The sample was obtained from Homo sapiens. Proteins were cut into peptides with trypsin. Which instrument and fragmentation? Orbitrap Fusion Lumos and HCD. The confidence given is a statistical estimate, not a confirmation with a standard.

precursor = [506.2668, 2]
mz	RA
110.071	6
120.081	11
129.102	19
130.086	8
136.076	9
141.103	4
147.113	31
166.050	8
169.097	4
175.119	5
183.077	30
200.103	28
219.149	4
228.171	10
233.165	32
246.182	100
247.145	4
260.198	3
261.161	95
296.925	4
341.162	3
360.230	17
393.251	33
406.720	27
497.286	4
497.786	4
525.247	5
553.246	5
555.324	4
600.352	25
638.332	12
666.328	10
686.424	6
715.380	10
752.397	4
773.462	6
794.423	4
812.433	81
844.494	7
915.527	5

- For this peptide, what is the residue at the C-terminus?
  Lysine (K).

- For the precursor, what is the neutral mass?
  A neutral mass of 1010.519 Da follows from (m/z − 1.00728) × 2.

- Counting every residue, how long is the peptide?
  Residues: 9.

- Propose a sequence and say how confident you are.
  AQPDGPWLK
Confidence: confident

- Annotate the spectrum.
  {"129.102": "y1-H2O", "130.086": "y1-NH3", "147.113": "y1", "183.077": "b2-NH3", "200.103": "b2", "260.198": "y2", "341.162": "int GPW", "406.720": "y7²⁺", "553.246": "int PDGPW", "600.352": "y5", "666.328": "int PDGPWL", "715.380": "y6", "794.423": "y7-H2O", "812.433": "y7"}

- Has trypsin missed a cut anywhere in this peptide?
  None were missed.